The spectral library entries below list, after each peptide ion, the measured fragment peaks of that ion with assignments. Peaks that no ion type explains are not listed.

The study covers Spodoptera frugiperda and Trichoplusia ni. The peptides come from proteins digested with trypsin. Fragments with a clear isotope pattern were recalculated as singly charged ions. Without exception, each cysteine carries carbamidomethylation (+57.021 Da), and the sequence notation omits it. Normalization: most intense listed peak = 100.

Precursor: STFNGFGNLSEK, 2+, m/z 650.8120
m/z 120.081 I 100 <imm. F>
m/z 129.103 I 15 <y1-H2O>
m/z 130.087 I 9 <y1-NH3>
m/z 147.113 I 16 <y1>
m/z 161.092 I 14 <a2>
m/z 171.077 I 9 <b2-H2O>
m/z 172.072 I 5 <int(NG)>
m/z 189.087 I 14 <b2>
m/z 201.123 I 3 <int(LS)>
m/z 221.128 I 8 <int(TF-CO)>
m/z 234.125 I 3 <int(FN-CO)>
m/z 249.124 I 3 <int(TF)>
m/z 258.145 I 8 <y2-H2O>
m/z 262.119 I 12 <int(FN)>
m/z 276.155 I 6 <y2>
m/z 318.142 I 16 <b3-H2O>
m/z 363.187 I 19 <y3>
m/z 476.276 I 6 <y4>
m/z 590.318 I 3 <y5>
m/z 647.337 I 23 <y6>
m/z 794.407 I 7 <y7>
m/z 851.427 I 21 <y8>
m/z 948.443 I 7 <y9-NH3>
m/z 965.468 I 14 <y9>
m/z 1095.516 I 4 <y10-NH3>
m/z 1112.537 I 4 <y10>
Posterior probability: 99%

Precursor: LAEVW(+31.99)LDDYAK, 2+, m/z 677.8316
m/z 129.103 I 33 <y1-H2O>
m/z 130.087 I 19 <y1-NH3>
m/z 136.076 I 49 <imm. Y>
m/z 147.113 I 36 <y1>
m/z 157.134 I 97 <a2>
m/z 159.092 I 6 <imm. W>
m/z 173.092 I 12 <int(AE-CO)>
m/z 185.129 I 100 <b2>
m/z 200.140 I 23 <y2-H2O>
m/z 201.087 I 24 <int(AE)>
m/z 201.124 I 30 <y2-NH3>
m/z 211.108 I 8 <int(EV-H2O)>
m/z 218.150 I 25 <y2>
m/z 229.119 I 11 <int(EV)>
m/z 300.155 I 7 <int(AEV)>
m/z 304.165 I 10 <int(W(+31.99)L-CO)>
m/z 314.171 I 33 <b3>
m/z 318.144 I 12 <int(VW(+31.99))>
m/z 332.161 I 13 <int(W(+31.99)L)>
m/z 344.146 I 7 <int(LDD)>
m/z 381.214 I 33 <y3>
m/z 394.126 I 9 <int(DDY)>
m/z 429.177 I 24 <int(EVW(+31.99)-H2O)>
m/z 447.189 I 13 <int(EVW(+31.99))>
m/z 496.241 I 28 <y4>
m/z 562.213 I 14 <int(W(+31.99)LDD)>
m/z 611.268 I 32 <y5>
m/z 724.354 I 32 <y6>
m/z 942.415 I 30 <y7>
m/z 1041.490 I 26 <y8>
m/z 1152.522 I 7 <y9-H2O>
m/z 1170.529 I 18 <y9>
m/z 1241.567 I 12 <y10>
Posterior probability: 90%

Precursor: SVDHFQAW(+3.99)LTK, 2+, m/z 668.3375
m/z 110.071 I 92 <imm. H>
m/z 120.081 I 28 <imm. F>
m/z 129.102 I 100 <y1-H2O>
m/z 130.086 I 50 <y1-NH3>
m/z 147.113 I 88 <y1>
m/z 159.113 I 78 <a2>
m/z 187.108 I 21 <b2>
m/z 230.150 I 13 <y2-H2O>
m/z 248.160 I 39 <y2>
m/z 361.244 I 14 <y3>
m/z 400.162 I 13 <int(DHF)>
m/z 411.196 I 27 <a4>
m/z 439.193 I 25 <b4>
m/z 551.321 I 11 <y4>
m/z 558.266 I 15 <a5>
m/z 586.262 I 21 <b5>
m/z 622.354 I 18 <y5>
m/z 714.317 I 22 <b6>
m/z 733.389 I 11 <y6-NH3>
m/z 750.417 I 17 <y6>
m/z 785.352 I 16 <b7>
m/z 897.483 I 40 <y7>
m/z 975.434 I 20 <b8>
m/z 1034.543 I 35 <y8>
m/z 1149.571 I 27 <y9>
Posterior probability: 90%

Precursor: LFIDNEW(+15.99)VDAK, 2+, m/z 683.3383
m/z 120.081 I 88 <imm. F>
m/z 129.102 I 13 <y1-H2O>
m/z 130.087 I 7 <y1-NH3>
m/z 147.113 I 14 <y1>
m/z 200.139 I 3 <y2-H2O>
m/z 201.124 I 10 <y2-NH3>
m/z 218.150 I 21 <y2>
m/z 229.118 I 5 <int(ID)>
m/z 230.077 I 9 <int(DN)>
m/z 233.165 I 100 <a2>
m/z 244.093 I 6 <int(NE)>
m/z 261.160 I 46 <b2>
m/z 304.129 I 9 <int(EW(+15.99)-CO)>
m/z 314.114 I 3 <int(EW(+15.99)-H2O)>
m/z 332.125 I 4 <int(EW(+15.99))>
m/z 333.177 I 20 <y3>
m/z 343.161 I 7 <int(IDN)>
m/z 359.120 I 13 <int(DNE)>
m/z 376.187 I 3 <int(FID)>
m/z 417.175 I 3 <int(W(+15.99)VD)>
m/z 432.246 I 9 <y4>
m/z 446.166 I 4 <int(NEW(+15.99))>
m/z 472.203 I 8 <int(IDNE)>
m/z 488.212 I 5 <int(W(+15.99)VDA)>
m/z 561.194 I 5 <int(DNEW(+15.99))>
m/z 616.309 I 48 <y5-H2O>
m/z 634.321 I 6 <y5>
m/z 745.352 I 3 <y6-H2O>
m/z 763.356 I 3 <y6>
m/z 877.404 I 9 <y7>
m/z 992.427 I 15 <y8>
m/z 1105.516 I 14 <y9>
Posterior probability: 90%